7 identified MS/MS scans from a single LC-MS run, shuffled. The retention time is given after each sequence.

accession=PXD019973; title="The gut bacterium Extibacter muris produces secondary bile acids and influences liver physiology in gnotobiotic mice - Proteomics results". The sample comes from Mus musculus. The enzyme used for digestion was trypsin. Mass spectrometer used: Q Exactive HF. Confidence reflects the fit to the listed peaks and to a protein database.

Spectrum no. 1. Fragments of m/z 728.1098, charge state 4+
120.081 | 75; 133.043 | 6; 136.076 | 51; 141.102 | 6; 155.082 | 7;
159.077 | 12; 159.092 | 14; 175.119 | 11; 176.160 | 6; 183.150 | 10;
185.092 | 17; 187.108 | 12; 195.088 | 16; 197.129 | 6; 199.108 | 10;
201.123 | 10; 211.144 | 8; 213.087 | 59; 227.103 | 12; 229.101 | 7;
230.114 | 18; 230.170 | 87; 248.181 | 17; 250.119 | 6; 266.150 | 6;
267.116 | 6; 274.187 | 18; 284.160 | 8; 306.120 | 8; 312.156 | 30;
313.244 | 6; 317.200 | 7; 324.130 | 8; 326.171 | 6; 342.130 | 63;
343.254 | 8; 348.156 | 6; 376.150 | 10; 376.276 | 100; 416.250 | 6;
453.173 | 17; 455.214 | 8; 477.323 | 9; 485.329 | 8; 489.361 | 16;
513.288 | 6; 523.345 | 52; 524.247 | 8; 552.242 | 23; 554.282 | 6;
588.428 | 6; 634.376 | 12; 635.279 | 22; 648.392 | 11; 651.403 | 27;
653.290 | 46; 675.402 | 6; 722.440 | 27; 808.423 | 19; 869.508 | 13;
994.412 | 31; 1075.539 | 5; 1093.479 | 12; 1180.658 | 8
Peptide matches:
1. HGEEVTPEDVLSAAMYPDVFAQFK[TMT6plex]: confident
Fragment assignments: F immonium = 120.081 | Y immonium = 136.076 | internal-SA = 159.077 | internal-PD-CO = 185.092 | b2 = 195.088 | internal-TP = 199.108 | internal-VT = 201.123 | internal-PD = 213.087 | internal-PE = 227.103 | internal-SAA = 230.114 | whole tag = 230.170 | b3-H2O = 306.120 | internal-PDV = 312.156 | b3 = 324.130 | internal-PED = 342.130 | internal-YPD = 376.150 | y1 = 376.276 | b4 = 453.173 | y2 = 523.345 | a5 = 524.247 | b5 = 552.242 | internal-PEDVL = 554.282 | y3-NH3 = 634.376 | b6-H2O = 635.279 | y3 = 651.403 | b6 = 653.290 | y4 = 722.440 | y5 = 869.508 | b9 = 994.412 | b10 = 1093.479 | y8 = 1180.658
Recorded at 109.6 min

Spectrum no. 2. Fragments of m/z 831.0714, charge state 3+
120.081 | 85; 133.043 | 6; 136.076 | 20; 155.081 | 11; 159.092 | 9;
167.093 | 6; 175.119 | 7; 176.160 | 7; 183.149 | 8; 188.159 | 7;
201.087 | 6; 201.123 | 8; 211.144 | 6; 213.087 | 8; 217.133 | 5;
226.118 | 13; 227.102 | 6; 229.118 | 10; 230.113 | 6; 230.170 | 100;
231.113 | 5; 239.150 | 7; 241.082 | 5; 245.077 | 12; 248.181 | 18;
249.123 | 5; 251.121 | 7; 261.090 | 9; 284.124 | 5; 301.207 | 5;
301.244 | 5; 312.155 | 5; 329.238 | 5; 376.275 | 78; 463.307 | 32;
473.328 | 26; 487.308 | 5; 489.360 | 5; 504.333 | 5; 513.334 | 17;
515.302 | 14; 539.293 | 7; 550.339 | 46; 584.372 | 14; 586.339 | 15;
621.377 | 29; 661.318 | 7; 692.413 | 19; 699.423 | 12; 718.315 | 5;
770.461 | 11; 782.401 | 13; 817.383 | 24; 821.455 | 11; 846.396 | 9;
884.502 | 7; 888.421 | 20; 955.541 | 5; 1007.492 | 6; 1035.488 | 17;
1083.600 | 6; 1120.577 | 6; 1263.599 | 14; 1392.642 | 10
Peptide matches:
1. VRGPEYDAFLDEFMEAASSK[TMT6plex]: confident
Fragment assignments: b2-NH3++ = 120.081 | Y immonium = 136.076 | internal-GP = 155.081 | internal-EA = 201.087 | internal-LD-CO = 201.123 | internal-PE = 227.102 | internal-LD = 229.118 | internal-AAS = 230.113 | whole tag = 230.170 | b2-NH3 = 239.150 | internal-DE = 245.077 | internal-ME = 261.090 | internal-GPE = 284.124 | y1 = 376.275 | y2 = 463.307 | b5 = 539.293 | y3 = 550.339 | y4 = 621.377 | y5 = 692.413 | b7 = 817.383 | y6 = 821.455 | b8 = 888.421 | a9 = 1007.492 | b9 = 1035.488 | b11 = 1263.599 | b12 = 1392.642
Recorded at 103.9 min

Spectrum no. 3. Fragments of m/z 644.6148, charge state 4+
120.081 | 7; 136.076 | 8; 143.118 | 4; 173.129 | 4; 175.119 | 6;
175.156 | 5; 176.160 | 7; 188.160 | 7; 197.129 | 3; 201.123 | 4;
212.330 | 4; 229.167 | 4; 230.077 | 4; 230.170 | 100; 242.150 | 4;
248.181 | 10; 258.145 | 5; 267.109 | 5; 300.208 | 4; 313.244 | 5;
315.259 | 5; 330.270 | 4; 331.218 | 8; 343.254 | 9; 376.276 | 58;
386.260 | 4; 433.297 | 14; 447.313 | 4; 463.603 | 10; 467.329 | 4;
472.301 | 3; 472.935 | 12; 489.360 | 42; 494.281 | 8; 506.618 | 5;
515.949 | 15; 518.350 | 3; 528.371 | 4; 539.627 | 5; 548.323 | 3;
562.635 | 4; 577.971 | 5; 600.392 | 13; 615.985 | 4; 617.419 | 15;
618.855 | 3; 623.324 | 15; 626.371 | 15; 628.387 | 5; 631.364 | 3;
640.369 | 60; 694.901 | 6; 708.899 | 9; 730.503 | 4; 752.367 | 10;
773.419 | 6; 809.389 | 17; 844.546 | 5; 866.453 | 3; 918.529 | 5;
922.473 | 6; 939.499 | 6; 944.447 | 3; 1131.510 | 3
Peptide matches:
1. [TMT6plex]-TYEEGLK[TMT6plex]HEAN[Deamidated]NLQLK[TMT6plex]: probable
Fragment assignments: Y immonium = 136.076 | internal-N[Deamidated]N = 230.077 | whole tag = 230.170 | internal-LQ = 242.150 | internal-HE = 267.109 | b1 = 331.218 | y1 = 376.276 | b8+++ = 472.935 | y2 = 489.360 | b2 = 494.281 | b9+++ = 515.949 | internal-GLK[TMT6plex] = 528.371 | b10+++ = 539.627 | b11+++ = 577.971 | y3-NH3 = 600.392 | b12+++ = 615.985 | y3 = 617.419 | b3 = 623.324 | b7-H2O++ = 631.364 | b7++ = 640.369 | b8++ = 708.899 | y4 = 730.503 | b4 = 752.367 | b9++ = 773.419 | b5 = 809.389 | y5 = 844.546 | b11++ = 866.453 | b6 = 922.473
Recorded at 58.9 min

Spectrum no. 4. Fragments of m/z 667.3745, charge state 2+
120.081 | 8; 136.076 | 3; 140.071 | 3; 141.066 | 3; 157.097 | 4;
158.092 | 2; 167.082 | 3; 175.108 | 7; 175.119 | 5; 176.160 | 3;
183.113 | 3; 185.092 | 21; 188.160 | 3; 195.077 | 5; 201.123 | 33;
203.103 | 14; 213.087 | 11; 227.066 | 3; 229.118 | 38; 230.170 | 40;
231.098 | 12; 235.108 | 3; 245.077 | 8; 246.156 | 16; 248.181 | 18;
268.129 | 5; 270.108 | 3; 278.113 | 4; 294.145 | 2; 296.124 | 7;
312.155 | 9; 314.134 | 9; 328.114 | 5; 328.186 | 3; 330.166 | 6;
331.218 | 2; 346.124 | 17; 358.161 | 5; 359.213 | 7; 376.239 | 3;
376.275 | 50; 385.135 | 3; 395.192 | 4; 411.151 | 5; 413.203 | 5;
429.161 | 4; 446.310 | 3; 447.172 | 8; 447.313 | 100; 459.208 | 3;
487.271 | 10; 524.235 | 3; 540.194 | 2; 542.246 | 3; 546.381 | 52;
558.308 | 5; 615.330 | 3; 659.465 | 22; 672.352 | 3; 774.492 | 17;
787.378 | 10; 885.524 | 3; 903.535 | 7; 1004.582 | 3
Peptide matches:
1. VETTEDLVAK[TMT6plex]: confident
Fragment assignments: internal-TT-CO = 175.108 | internal-TT-H2O = 185.092 | a2 = 201.123 | internal-TT = 203.103 | internal-ET-H2O = 213.087 | internal-ED-H2O = 227.066 | b2 = 229.118 | whole tag = 230.170 | internal-ET = 231.098 | internal-ED = 245.077 | b3-H2O = 312.155 | internal-TED-H2O = 328.114 | internal-DLV = 328.186 | b3 = 330.166 | internal-TED = 346.124 | internal-EDL = 358.161 | y1 = 376.275 | b4-H2O = 413.203 | internal-TTED = 447.172 | y2 = 447.313 | internal-TEDL = 459.208 | b5-H2O = 542.246 | y3 = 546.381 | y4 = 659.465 | y5 = 774.492 | y6-H2O = 885.524 | y6 = 903.535 | y7 = 1004.582
Recorded at 49.9 min

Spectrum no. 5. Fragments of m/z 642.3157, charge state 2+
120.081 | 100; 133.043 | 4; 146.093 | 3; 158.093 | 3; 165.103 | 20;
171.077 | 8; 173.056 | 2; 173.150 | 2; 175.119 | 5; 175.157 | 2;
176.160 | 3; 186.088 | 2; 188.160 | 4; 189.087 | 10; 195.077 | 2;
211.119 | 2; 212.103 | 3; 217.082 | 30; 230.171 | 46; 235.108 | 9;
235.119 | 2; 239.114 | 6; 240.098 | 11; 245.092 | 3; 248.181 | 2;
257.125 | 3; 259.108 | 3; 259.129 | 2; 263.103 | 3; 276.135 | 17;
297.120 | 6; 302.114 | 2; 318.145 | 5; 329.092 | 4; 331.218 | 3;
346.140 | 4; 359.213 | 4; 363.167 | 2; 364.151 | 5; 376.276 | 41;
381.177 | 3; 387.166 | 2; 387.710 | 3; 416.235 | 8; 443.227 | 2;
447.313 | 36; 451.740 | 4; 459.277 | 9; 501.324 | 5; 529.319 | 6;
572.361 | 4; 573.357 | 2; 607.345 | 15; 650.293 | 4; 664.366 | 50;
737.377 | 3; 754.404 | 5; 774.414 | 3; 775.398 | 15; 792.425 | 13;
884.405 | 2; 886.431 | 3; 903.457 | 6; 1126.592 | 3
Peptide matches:
1. TDFQQGC[Carbamidomethyl]AK[TMT6plex]: confident
Fragment assignments: F immonium = 120.081 | C(cam) immonium = 133.043 | internal-QG-CO = 158.093 | internal-QG = 186.088 | a2 = 189.087 | b2 = 217.082 | whole tag = 230.171 | internal-DF-CO = 235.108 | internal-QQ = 257.125 | internal-DF = 263.103 | internal-FQ = 276.135 | b3-H2O = 346.140 | b3 = 364.151 | y1 = 376.276 | y2 = 447.313 | y3 = 607.345 | y4 = 664.366 | y5-NH3 = 775.398 | y5 = 792.425 | y6-NH3 = 903.457
Recorded at 31.7 min

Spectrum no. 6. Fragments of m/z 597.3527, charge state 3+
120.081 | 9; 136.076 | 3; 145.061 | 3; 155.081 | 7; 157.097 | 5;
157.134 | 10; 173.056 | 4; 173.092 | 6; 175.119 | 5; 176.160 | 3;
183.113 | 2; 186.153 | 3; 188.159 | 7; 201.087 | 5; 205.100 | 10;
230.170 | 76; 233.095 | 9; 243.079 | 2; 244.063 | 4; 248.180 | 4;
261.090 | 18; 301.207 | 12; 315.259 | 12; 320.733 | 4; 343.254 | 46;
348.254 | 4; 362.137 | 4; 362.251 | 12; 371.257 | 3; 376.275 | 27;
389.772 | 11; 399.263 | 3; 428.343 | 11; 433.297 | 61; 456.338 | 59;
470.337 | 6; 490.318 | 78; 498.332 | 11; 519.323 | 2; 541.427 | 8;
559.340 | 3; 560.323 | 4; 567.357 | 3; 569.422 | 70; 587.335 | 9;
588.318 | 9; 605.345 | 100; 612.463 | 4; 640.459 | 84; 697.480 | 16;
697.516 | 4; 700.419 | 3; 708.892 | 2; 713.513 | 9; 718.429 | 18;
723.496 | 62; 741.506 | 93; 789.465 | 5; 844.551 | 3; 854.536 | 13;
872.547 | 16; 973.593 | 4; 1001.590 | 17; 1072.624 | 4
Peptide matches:
1. [TMT6plex]-LLLATMEALN[Deamidated]GGK[TMT6plex]: confident
Fragment assignments: internal-N[Deamidated]G-CO = 145.061 | internal-AT-H2O = 155.081 | internal-N[Deamidated]G = 173.056 | internal-AT = 173.092 | internal-EA = 201.087 | internal-TM-CO = 205.100 | whole tag = 230.170 | internal-TM = 233.095 | internal-ME-H2O = 243.079 | internal-ME = 261.090 | a1 = 315.259 | b1 = 343.254 | internal-TME = 362.137 | y1 = 376.275 | internal-LLAT = 399.263 | a2 = 428.343 | y2 = 433.297 | b2 = 456.338 | y3 = 490.318 | a3 = 541.427 | b3 = 569.422 | y4-H2O = 587.335 | y4-NH3 = 588.318 | y4 = 605.345 | a4 = 612.463 | b4 = 640.459 | a5 = 713.513 | y5 = 718.429 | b5-H2O = 723.496 | b5 = 741.506 | y6 = 789.465 | a6 = 844.551 | b6-H2O = 854.536 | b6 = 872.547 | a7 = 973.593 | b7 = 1001.590 | b8 = 1072.624
Recorded at 105.6 min

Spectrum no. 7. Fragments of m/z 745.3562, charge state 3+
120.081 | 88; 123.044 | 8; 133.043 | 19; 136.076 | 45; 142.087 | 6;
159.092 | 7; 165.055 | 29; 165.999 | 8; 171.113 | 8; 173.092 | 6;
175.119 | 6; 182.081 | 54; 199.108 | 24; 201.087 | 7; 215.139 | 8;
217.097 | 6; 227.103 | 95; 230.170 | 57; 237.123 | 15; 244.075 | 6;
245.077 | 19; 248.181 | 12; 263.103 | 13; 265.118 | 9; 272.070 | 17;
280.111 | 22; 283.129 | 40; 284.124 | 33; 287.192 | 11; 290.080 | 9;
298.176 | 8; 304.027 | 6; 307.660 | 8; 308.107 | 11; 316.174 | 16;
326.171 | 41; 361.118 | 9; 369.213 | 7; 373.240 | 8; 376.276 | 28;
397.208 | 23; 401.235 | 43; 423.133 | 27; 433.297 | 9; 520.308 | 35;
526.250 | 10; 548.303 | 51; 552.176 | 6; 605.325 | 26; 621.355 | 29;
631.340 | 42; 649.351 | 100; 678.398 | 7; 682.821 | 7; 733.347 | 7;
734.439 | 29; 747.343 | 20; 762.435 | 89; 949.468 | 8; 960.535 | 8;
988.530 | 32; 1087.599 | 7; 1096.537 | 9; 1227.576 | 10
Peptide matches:
1. [TMT6plex]-GNFTLPEVAEC[Carbamidomethyl]FDEITY: confident
Fragment assignments: F immonium = 120.081 | C(cam) immonium = 133.043 | Y immonium = 136.076 | internal-VA = 171.113 | internal-AE-CO = 173.092 | y1 = 182.081 | internal-PE-CO = 199.108 | internal-AE = 201.087 | internal-TL = 215.139 | internal-PE = 227.103 | whole tag = 230.170 | internal-DE = 245.077 | internal-FD = 263.103 | y2-H2O = 265.118 | internal-EC[Carbamidomethyl]-H2O = 272.070 | internal-C[Carbamidomethyl]F-CO = 280.111 | y2 = 283.129 | b1 = 287.192 | internal-EC[Carbamidomethyl] = 290.080 | internal-C[Carbamidomethyl]F = 308.107 | internal-PEV = 326.171 | internal-AEC[Carbamidomethyl] = 361.118 | a2 = 373.240 | internal-PEVA = 397.208 | b2 = 401.235 | internal-C[Carbamidomethyl]FD = 423.133 | a3 = 520.308 | internal-PEVAE = 526.250 | b3 = 548.303 | internal-EC[Carbamidomethyl]FD = 552.176 | a4 = 621.355 | b4-H2O = 631.340 | b4 = 649.351 | a5 = 734.439 | b5 = 762.435 | a7 = 960.535 | b7 = 988.530 | b8 = 1087.599
Recorded at 114.0 min